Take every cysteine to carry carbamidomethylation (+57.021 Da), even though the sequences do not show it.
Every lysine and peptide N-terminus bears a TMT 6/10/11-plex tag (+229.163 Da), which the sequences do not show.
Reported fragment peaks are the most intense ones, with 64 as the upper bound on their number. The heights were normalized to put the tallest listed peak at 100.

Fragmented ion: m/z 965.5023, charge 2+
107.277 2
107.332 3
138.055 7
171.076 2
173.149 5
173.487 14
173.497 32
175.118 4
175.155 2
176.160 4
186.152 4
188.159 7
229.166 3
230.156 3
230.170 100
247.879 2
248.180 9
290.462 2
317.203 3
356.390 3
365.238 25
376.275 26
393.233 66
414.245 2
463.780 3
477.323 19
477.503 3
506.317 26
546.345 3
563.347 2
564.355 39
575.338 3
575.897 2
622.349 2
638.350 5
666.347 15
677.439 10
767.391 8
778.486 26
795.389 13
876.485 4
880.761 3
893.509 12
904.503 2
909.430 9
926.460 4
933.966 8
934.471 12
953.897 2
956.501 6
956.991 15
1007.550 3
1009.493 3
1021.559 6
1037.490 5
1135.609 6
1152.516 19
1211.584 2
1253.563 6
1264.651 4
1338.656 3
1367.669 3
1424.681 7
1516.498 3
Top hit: YICENQDTISTK, 99%
Chemical formula: C77[13C]8H138N18[15N]2O28S
Precursor mass error: -1.0 ppm
Share of listed intensity explained: 73%
Cleavages seen: 11 of 11
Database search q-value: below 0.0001
Precursor neutral mass: 1928.990 Da
Stretches of unproven order: none
Peak annotations: 376.28 [y1], 477.32 [y2], 564.36 [y3], 677.44 [y4], 778.49 [y5], 893.51 [y6], 1135.61 [y8], 1264.65 [y9], 1424.68 [y10], 393.23 [b1], 506.32 [b2], 666.35 [b3], 795.39 [b4], 909.43 [b5], 1037.49 [b6], 1152.52 [b7], 1253.56 [b8], 546.35 [y3-H2O], 876.49 [y6-NH3], 365.24 [a1], 638.35 [a3], 767.39 [a4], 1009.49 [a6], 956.50 [prec-H2O++], 956.99 [prec-NH3++], 230.17 [tag ion]

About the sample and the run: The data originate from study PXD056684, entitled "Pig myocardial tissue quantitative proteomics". The sample analysed here came from Sus scrofa domesticus. Recorded for this sample: strain: Large White; material: myocardial tissue. The proteins underwent trypsin digestion. Spectra were acquired by HCD fragmentation; the instrument was Orbitrap Fusion.